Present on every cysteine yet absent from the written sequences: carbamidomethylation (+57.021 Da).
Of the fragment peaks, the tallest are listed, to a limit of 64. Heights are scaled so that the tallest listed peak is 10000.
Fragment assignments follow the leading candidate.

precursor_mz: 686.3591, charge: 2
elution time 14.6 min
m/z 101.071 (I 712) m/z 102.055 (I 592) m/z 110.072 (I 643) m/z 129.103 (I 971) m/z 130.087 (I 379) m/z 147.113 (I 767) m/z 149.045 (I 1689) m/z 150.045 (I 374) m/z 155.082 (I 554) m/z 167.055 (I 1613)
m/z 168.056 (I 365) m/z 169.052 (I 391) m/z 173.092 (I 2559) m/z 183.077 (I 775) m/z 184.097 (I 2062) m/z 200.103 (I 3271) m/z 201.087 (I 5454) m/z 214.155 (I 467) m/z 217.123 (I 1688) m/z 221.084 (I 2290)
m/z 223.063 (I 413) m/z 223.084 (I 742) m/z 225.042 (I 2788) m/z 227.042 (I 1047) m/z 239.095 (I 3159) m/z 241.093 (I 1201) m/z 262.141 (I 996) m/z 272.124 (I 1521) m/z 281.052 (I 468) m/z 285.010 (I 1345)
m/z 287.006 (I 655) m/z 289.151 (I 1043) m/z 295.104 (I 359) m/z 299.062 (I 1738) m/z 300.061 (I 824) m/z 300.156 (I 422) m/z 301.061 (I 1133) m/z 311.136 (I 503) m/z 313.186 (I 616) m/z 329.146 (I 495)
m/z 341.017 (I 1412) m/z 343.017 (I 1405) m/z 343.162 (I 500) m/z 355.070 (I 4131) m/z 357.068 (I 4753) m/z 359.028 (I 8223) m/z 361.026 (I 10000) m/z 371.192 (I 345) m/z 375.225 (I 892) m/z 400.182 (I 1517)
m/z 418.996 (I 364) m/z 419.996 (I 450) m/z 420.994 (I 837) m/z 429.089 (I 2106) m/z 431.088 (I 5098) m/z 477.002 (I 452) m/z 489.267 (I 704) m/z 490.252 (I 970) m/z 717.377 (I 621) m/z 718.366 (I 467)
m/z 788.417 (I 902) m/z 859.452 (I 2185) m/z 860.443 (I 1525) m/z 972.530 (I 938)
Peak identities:
y1 +K: 147.113
y2 +D: 262.141
y3 +L: 375.225
y4 +N: 489.267
y5 +K(+100.02): 717.377
y6 +A: 788.417
y7 +A: 859.452
y8 +I: 972.530
b2 +AE: 201.087
b3 +A: 272.124
b4 +Q: 400.182
y1-18: 129.103
y1-17: 130.087
b2-18: 183.077
a2: 173.092
internal EAQ-18: 311.136
internal AQI: 313.186
internal EAQ: 329.146
internal NLD: 343.162
internal AAK(+100.02): 371.192
imm(Q): 101.071
imm(E): 102.055
Call: AEAQIAAK(+100.02)NLDK
Certainty: 99%
PTMs: succinylation on K8; Formula: C58H98N16O22; Intensity explained: 25%; Protein: Aspartate aminotransferase, mitochondrial (Got2, P05202); Residues: 83-94; Species: Mus musculus; Neutral mass: 1370.704 Da; Residues the ladder does not order: A1-E2

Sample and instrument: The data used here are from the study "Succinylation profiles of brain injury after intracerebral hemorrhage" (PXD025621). Organism(s): Mus musculus. Conditions of this sample: strain: C57BL/6; material: brain tissue; treatment: sham (saline injection); time: 3 days after surgery; extract: succinyllysine-enriched peptides. Enzymatic digestion was performed using trypsin. The instrument in this experiment was Q Exactive HF; ions were fragmented by HCD.